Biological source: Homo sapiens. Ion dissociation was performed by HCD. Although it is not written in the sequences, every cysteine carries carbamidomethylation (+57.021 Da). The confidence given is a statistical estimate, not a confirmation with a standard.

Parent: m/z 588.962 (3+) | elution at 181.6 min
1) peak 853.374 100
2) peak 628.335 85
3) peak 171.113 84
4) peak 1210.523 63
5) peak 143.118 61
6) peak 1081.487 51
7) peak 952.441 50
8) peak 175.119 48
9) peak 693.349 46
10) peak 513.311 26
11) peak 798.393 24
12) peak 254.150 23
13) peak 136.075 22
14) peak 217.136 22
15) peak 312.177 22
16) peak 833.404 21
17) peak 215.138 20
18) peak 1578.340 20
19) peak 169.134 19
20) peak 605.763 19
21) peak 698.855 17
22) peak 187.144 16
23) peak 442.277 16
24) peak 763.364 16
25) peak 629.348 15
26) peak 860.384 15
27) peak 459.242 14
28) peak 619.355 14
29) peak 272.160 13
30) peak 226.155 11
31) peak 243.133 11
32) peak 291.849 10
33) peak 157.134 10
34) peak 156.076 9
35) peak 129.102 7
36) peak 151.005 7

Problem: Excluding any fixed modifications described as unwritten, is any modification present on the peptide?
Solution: Negative.

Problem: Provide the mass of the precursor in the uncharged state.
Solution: 1763.864 Da, calculated as (m/z − 1.00728) × 3.

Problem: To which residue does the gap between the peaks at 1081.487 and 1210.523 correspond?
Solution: Gap: 129.036 | Match: glutamate (E) | Residue mass: 129.043

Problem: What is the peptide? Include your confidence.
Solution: VALGTIEEVCSFFHR
How sure: high

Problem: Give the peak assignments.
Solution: 853.374 y6 | 171.113 b2 | 1210.523 y9 | 143.118 a2 | 1081.487 y8 | 952.441 y7 | 175.119 y1 | 693.349 y5 | 254.150 int(LGT-H2O) | 312.177 y2 | 833.404 y14²⁺ | 215.138 int(TI) | 605.763 y9²⁺ | 187.144 int(TI-CO) | 459.242 y3 | 272.160 int(LGT) | 243.133 int(IE)

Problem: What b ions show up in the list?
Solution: b2.

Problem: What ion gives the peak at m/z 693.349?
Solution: m/z 693.349 is y5: the last 5 residues (SFFHR), charge 1+.

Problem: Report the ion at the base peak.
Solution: At m/z 853.374: y6, corresponding to the last 6 residues (CSFFHR), charge 1+.